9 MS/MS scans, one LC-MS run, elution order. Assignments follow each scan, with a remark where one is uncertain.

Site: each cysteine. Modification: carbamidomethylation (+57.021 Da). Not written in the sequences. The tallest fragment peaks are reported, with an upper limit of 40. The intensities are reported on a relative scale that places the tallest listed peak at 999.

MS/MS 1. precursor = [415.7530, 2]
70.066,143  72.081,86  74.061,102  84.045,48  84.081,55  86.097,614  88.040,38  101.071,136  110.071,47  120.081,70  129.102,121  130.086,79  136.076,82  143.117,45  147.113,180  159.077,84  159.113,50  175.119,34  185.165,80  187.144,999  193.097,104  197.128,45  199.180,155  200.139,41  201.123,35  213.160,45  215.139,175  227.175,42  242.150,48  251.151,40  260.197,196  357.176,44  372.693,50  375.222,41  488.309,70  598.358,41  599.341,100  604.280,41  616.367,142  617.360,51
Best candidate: TLQLDLK - secure, 99%
Peak assignments:
70.066,143 [?]  72.081,86 [?]  74.061,102 [a1]  84.045,48 [imm Q-NH3]  84.081,55 [imm K-NH3]  86.097,614 [imm L/I]  88.040,38 [imm D]  101.071,136 [imm Q]  110.071,47 [?]  120.081,70 [?]  129.102,121 [y1-H2O]  130.086,79 [y1-NH3]  136.076,82 [?]  143.117,45 [?]  147.113,180 [y1]  159.077,84 [?]  159.113,50 [?]  175.119,34 [?]  185.165,80 [?]  187.144,999 [a2]  193.097,104 [?]  197.128,45 [b2-H2O]  199.180,155 [?]  200.139,41 [?]  201.123,35 [?]  213.160,45 [?]  215.139,175 [b2]  227.175,42 [?]  242.150,48 [int. LQ]  251.151,40 [?]  260.197,196 [y2]  357.176,44 [int. QLD]  372.693,50 [?]  375.222,41 [y3]  488.309,70 [y4]  598.358,41 [y5-H2O]  599.341,100 [y5-NH3]  604.280,41 [?]  616.367,142 [y5]  617.360,51 [?]

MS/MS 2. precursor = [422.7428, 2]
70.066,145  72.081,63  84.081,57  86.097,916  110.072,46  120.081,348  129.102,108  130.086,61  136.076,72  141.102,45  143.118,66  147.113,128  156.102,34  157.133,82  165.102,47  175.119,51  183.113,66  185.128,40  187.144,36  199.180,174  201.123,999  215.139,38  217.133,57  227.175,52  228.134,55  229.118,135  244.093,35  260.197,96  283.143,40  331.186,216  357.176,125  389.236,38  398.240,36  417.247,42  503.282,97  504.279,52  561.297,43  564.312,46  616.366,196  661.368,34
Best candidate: DIINEIK - probable, 95%
Peak assignments:
70.066,145 [?]  72.081,63 [?]  84.081,57 [imm K-NH3]  86.097,916 [imm L/I]  110.072,46 [?]  120.081,348 [?]  129.102,108 [y1-H2O]  130.086,61 [y1-NH3]  136.076,72 [?]  141.102,45 [?]  143.118,66 [?]  147.113,128 [y1]  156.102,34 [?]  157.133,82 [?]  165.102,47 [?]  175.119,51 [?]  183.113,66 [?]  185.128,40 [?]  187.144,36 [?]  199.180,174 [int. II-CO]  201.123,999 [a2]  215.139,38 [?]  217.133,57 [?]  227.175,52 [int. II]  228.134,55 [int. IN]  229.118,135 [b2]  244.093,35 [int. NE]  260.197,96 [y2]  283.143,40 [?]  331.186,216 [?]  357.176,125 [int. INE]  389.236,38 [y3]  398.240,36 [?]  417.247,42 [?]  503.282,97 [y4]  504.279,52 [?]  561.297,43 [?]  564.312,46 [?]  616.366,196 [y5]  661.368,34 [?]

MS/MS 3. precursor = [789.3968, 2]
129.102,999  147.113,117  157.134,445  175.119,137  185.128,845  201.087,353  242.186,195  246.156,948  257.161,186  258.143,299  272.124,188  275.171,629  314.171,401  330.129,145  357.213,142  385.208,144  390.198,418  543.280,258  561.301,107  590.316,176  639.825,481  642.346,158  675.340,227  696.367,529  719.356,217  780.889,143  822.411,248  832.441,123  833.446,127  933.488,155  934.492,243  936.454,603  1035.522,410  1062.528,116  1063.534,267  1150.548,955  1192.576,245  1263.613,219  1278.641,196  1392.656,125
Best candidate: ADIKDVNFNSLDAR - secure, 99%
Peak assignments:
129.102,999 [?]  147.113,117 [?]  157.134,445 [?]  175.119,137 [y1]  185.128,845 [?]  201.087,353 [?]  242.186,195 [int. IK]  246.156,948 [y2]  257.161,186 [?]  258.143,299 [?]  272.124,188 [?]  275.171,629 [?]  314.171,401 [?]  330.129,145 [?]  357.213,142 [int. DIK]  385.208,144 [?]  390.198,418 [?]  543.280,258 [b5]  561.301,107 [y5]  590.316,176 [?]  639.825,481 [y11++]  642.346,158 [b6]  675.340,227 [y6]  696.367,529 [y12++]  719.356,217 [?]  780.889,143 [precursor-NH3++]  822.411,248 [y7]  832.441,123 [?]  833.446,127 [?]  933.488,155 [?]  934.492,243 [?]  936.454,603 [y8]  1035.522,410 [y9]  1062.528,116 [?]  1063.534,267 [?]  1150.548,955 [y10]  1192.576,245 [?]  1263.613,219 [?]  1278.641,196 [y11]  1392.656,125 [?]

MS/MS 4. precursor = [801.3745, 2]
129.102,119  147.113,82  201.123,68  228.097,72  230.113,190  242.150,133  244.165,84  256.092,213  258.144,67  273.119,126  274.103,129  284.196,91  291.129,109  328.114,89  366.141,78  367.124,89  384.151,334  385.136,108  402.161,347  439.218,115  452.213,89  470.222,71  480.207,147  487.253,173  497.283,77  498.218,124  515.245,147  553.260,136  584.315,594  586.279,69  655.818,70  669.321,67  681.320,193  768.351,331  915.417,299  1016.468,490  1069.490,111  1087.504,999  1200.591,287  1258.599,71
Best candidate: EVDPDDSFLPPSQR - uncertain, 60%; alternatively SGEGAAKIDEDHSGTK - outside chance, 10%
Peak assignments for the first candidate:
129.102,119 [?]  147.113,82 [?]  201.123,68 [a2]  228.097,72 [?]  230.113,190 [?]  242.150,133 [?]  244.165,84 [?]  256.092,213 [?]  258.144,67 [?]  273.119,126 [?]  274.103,129 [?]  284.196,91 [?]  291.129,109 [?]  328.114,89 [?]  366.141,78 [?]  367.124,89 [?]  384.151,334 [?]  385.136,108 [?]  402.161,347 [?]  439.218,115 [?]  452.213,89 [?]  470.222,71 [?]  480.207,147 [?]  487.253,173 [y4]  497.283,77 [?]  498.218,124 [?]  515.245,147 [y9-NH3++]  553.260,136 [?]  584.315,594 [y5]  586.279,69 [?]  655.818,70 [?]  669.321,67 [?]  681.320,193 [?]  768.351,331 [?]  915.417,299 [?]  1016.468,490 [?]  1069.490,111 [?]  1087.504,999 [?]  1200.591,287 [?]  1258.599,71 [y11]

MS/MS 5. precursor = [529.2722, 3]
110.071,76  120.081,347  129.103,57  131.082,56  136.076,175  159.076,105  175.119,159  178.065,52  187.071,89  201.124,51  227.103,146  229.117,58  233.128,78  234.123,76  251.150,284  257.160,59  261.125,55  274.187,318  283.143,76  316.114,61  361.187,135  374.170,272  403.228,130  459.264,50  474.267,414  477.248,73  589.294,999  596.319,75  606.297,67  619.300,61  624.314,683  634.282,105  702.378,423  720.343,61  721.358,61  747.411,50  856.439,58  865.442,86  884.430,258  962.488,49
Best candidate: LHPEFPYIDAEVR - secure, 99%
Peak assignments:
110.071,76 [imm H]  120.081,347 [imm F]  129.103,57 [?]  131.082,56 [?]  136.076,175 [imm Y]  159.076,105 [int. DA-CO]  175.119,159 [y1]  178.065,52 [?]  187.071,89 [int. DA]  201.124,51 [int. ID-CO]  227.103,146 [int. PE]  229.117,58 [int. ID]  233.128,78 [int. PY-CO]  234.123,76 [?]  251.150,284 [b2]  257.160,59 [y2-NH3]  261.125,55 [int. PY]  274.187,318 [y2]  283.143,76 [?]  316.114,61 [int. DAE]  361.187,135 [b6++]  374.170,272 [int. PEF]  403.228,130 [y3]  459.264,50 [?]  474.267,414 [y4]  477.248,73 [b4]  589.294,999 [y5]  596.319,75 [a5]  606.297,67 [b5-H2O]  619.300,61 [?]  624.314,683 [b5]  634.282,105 [int. PEFPY]  702.378,423 [y6]  720.343,61 [?]  721.358,61 [?]  747.411,50 [?]  856.439,58 [a7]  865.442,86 [y7]  884.430,258 [b7]  962.488,49 [y8]

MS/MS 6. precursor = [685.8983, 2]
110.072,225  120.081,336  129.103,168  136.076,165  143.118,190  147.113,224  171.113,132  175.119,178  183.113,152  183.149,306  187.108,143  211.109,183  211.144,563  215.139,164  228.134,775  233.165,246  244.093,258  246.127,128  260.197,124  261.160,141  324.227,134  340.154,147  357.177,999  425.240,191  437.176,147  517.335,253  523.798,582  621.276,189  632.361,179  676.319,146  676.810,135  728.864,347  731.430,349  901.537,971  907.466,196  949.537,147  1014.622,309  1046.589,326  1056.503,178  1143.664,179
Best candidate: LNEIGIVDGSILK - secure, 99%
Peak assignments:
110.072,225 [?]  120.081,336 [?]  129.103,168 [y1-H2O]  136.076,165 [?]  143.118,190 [int. IG-CO]  147.113,224 [y1]  171.113,132 [int. IG]  175.119,178 [?]  183.113,152 [?]  183.149,306 [?]  187.108,143 [?]  211.109,183 [b2-NH3]  211.144,563 [?]  215.139,164 [?]  228.134,775 [b2]  233.165,246 [?]  244.093,258 [int. NE]  246.127,128 [?]  260.197,124 [y2]  261.160,141 [?]  324.227,134 [?]  340.154,147 [b3-NH3]  357.177,999 [b3]  425.240,191 [?]  437.176,147 [?]  517.335,253 [y5]  523.798,582 [?]  621.276,189 [?]  632.361,179 [y6]  676.319,146 [?]  676.810,135 [?]  728.864,347 [?]  731.430,349 [y7]  901.537,971 [y9]  907.466,196 [?]  949.537,147 [?]  1014.622,309 [y10]  1046.589,326 [?]  1056.503,178 [?]  1143.664,179 [y11]

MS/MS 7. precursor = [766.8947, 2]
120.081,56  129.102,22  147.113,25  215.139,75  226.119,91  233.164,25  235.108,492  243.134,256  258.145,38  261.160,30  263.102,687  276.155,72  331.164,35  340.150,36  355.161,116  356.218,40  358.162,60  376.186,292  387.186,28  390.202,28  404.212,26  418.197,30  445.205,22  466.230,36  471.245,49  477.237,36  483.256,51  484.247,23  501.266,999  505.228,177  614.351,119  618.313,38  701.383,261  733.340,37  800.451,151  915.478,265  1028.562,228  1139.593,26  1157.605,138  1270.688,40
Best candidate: DFLELDVSLPQEK - secure, 99%
Peak assignments:
120.081,56 [imm F]  129.102,22 [y1-H2O]  147.113,25 [y1]  215.139,75 [int. LE-CO]  226.119,91 [int. PQ]  233.164,25 [int. FL-CO]  235.108,492 [a2]  243.134,256 [int. LE]  258.145,38 [y2-H2O]  261.160,30 [int. FL]  263.102,687 [b2]  276.155,72 [y2]  331.164,35 [?]  340.150,36 [int. ELD-H2O]  355.161,116 [int. PQE]  356.218,40 [int. LEL]  358.162,60 [int. ELD]  376.186,292 [b3]  387.186,28 [y3-NH3]  390.202,28 [int. FLE]  404.212,26 [y3]  418.197,30 [?]  445.205,22 [?]  466.230,36 [?]  471.245,49 [int. LELD]  477.237,36 [a4]  483.256,51 [y4-H2O]  484.247,23 [?]  501.266,999 [y4]  505.228,177 [b4]  614.351,119 [y5]  618.313,38 [b5]  701.383,261 [y6]  733.340,37 [b6]  800.451,151 [y7]  915.478,265 [y8]  1028.562,228 [y9]  1139.593,26 [y10-H2O]  1157.605,138 [y10]  1270.688,40 [y11]

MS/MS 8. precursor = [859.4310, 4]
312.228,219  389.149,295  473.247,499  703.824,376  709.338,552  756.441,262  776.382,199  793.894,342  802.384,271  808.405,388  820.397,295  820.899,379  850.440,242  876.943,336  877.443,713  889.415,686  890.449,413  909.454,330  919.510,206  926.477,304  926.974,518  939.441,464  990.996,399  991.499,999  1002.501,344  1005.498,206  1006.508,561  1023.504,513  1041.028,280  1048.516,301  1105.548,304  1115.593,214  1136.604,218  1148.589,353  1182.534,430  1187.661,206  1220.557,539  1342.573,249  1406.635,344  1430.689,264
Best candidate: ILENELAAHESQLESALGVGEELISGGHFGAEK - uncertain, 60%
Peak assignments:
312.228,219 [?]  389.149,295 [?]  473.247,499 [?]  703.824,376 [?]  709.338,552 [?]  756.441,262 [?]  776.382,199 [?]  793.894,342 [y16++]  802.384,271 [y8]  808.405,388 [?]  820.397,295 [?]  820.899,379 [?]  850.440,242 [y17++]  876.943,336 [y18-H2O++]  877.443,713 [y18-NH3++]  889.415,686 [y9]  890.449,413 [?]  909.454,330 [?]  919.510,206 [?]  926.477,304 [?]  926.974,518 [?]  939.441,464 [?]  990.996,399 [?]  991.499,999 [?]  1002.501,344 [y10]  1005.498,206 [?]  1006.508,561 [?]  1023.504,513 [?]  1041.028,280 [?]  1048.516,301 [?]  1105.548,304 [y22-H2O++]  1115.593,214 [y11]  1136.604,218 [?]  1148.589,353 [?]  1182.534,430 [?]  1187.661,206 [?]  1220.557,539 [?]  1342.573,249 [?]  1406.635,344 [?]  1430.689,264 [y14]

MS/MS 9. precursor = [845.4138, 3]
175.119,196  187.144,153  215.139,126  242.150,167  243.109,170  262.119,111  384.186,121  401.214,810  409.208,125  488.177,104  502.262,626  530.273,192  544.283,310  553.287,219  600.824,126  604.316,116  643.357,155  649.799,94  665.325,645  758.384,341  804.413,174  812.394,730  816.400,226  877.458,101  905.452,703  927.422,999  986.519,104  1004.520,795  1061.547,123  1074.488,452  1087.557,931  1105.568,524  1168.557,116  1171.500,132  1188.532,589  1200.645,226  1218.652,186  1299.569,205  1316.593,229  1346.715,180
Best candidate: [Gln->pyro-Glu]-QLAPHLDFVTLQNFDFYTPER - secure, 99%
Peak assignments:
175.119,196 [y1]  187.144,153 [int. TL-CO]  215.139,126 [int. TL]  242.150,167 [int. LQ]  243.109,170 [int. QN]  262.119,111 [int. NF]  384.186,121 [y3-NH3]  401.214,810 [y3]  409.208,125 [?]  488.177,104 [?]  502.262,626 [y4]  530.273,192 [b5]  544.283,310 [b10-H2O++]  553.287,219 [b10++]  600.824,126 [b11-H2O++]  604.316,116 [?]  643.357,155 [b6]  649.799,94 [y10-H2O++]  665.325,645 [y5]  758.384,341 [b7]  804.413,174 [b14++]  812.394,730 [y6]  816.400,226 [?]  877.458,101 [a8]  905.452,703 [b8]  927.422,999 [y7]  986.519,104 [b9-H2O]  1004.520,795 [b9]  1061.547,123 [?]  1074.488,452 [y8]  1087.557,931 [b10-H2O]  1105.568,524 [b10]  1168.557,116 [?]  1171.500,132 [y9-NH3]  1188.532,589 [y9]  1200.645,226 [b11-H2O]  1218.652,186 [b11]  1299.569,205 [y10-NH3]  1316.593,229 [y10]  1346.715,180 [b12]

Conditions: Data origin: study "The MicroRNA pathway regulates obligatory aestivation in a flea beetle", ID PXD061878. The sample was taken from Psylliodes chrysocephalus. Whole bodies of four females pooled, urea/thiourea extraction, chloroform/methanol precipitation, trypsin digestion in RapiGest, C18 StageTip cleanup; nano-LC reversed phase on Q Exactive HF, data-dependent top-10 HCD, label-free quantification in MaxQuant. Conditions of this sample: material: whole body, adult females (pool of 4). Digestion was done with trypsin. Peptide fragmentation: HCD.